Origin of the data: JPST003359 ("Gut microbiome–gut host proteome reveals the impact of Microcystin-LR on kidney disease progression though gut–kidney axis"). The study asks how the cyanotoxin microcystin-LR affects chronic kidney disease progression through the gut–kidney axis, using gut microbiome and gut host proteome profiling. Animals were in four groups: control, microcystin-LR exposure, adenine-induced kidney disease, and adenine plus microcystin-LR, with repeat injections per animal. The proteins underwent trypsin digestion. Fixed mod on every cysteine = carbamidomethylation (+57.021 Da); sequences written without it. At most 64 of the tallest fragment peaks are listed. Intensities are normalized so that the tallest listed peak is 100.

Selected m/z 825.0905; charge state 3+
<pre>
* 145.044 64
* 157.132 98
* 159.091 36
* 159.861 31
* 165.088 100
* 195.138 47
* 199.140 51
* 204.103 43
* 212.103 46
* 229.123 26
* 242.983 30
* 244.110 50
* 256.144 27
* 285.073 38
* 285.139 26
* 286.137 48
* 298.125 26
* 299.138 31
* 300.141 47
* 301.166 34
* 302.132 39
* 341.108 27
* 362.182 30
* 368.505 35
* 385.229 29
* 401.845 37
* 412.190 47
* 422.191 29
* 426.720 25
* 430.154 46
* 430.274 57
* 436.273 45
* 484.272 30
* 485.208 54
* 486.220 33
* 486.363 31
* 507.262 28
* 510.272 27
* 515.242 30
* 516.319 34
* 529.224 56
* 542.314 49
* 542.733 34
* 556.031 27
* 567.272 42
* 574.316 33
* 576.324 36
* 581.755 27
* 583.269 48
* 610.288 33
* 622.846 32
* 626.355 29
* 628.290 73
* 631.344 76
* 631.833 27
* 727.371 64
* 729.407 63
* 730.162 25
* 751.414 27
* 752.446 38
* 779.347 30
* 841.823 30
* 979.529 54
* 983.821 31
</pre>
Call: VVGGEDAVPNSWPWQVSLQYLK as its M+1 isotope
Confidence: low
Measured neutral mass: 2472.250 Da (M+1 peak)
Fragment matches: 631.34 is y10++ | 628.29 is b7 | 727.37 is b8 | 574.32 is y9-NH3++ | 622.85 is y10-NH3++ | 610.29 is b7-H2O | 159.09 is imm(W)